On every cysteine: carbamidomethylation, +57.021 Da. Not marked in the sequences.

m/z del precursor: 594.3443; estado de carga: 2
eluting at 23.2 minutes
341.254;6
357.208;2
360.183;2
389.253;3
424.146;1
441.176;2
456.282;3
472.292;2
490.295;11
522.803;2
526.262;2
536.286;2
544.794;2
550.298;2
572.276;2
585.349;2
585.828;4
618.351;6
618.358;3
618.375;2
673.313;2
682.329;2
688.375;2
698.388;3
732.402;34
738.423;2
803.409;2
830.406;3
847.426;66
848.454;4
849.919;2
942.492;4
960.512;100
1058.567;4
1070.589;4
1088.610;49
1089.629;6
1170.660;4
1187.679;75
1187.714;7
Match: KVLDTQNLEK
Assignment confidence: more likely than not, 70%
Precursor neutral mass: 1186.674 Da
Marked peaks:
960.512  y8
1187.679  p
847.426  y7
732.402  y6
341.254  b3
942.492  y8-H2O
585.828  p-NH3^2
830.406  y7-NH3
456.282  b4

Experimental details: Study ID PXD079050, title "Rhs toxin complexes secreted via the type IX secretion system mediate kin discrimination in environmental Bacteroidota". The sample under study is from Chryseobacterium nematophagum. Sample details: material: culture supernatant (secreted proteins); genotype: wild type; time: overnight culture; extract: TCA precipitation. Peptides were generated by digestion with trypsin. Spectra from timsTOF HT.